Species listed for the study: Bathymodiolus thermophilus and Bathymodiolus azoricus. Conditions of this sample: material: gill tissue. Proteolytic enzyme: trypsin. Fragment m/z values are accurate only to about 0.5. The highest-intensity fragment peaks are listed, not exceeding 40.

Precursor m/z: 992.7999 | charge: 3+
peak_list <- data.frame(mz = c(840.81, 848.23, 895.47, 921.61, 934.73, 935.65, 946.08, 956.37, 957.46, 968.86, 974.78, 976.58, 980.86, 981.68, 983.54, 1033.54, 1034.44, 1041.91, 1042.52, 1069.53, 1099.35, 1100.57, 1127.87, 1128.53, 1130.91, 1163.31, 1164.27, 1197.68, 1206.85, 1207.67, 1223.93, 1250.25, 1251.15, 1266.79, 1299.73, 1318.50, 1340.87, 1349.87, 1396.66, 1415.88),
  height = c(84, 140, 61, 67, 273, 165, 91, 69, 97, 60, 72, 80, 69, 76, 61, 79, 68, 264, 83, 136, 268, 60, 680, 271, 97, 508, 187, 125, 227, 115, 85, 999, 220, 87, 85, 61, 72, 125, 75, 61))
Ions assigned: y10 = 956.37 | y11 +I = 1069.53 | y19++ = 934.73 | y21++ +VN[Deamidated] = 1041.91 | y22++ +D = 1099.35 | y23++ +G = 1127.87 | y24++ +A = 1163.31 | y25++ +S = 1206.85 | y26++ +S = 1250.25 | y27++ +V = 1299.73 | b10 = 895.47 | b30++ = 1415.88 | y25-H2O++ = 1197.68 | b11-H2O = 976.58
Sequence: SGFSVSSAGDVN[Deamidated]GDGLDDLIIGAHSANNTGK
Assignment confidence: 0.80
Lower-ranked matches: none of these (0.20)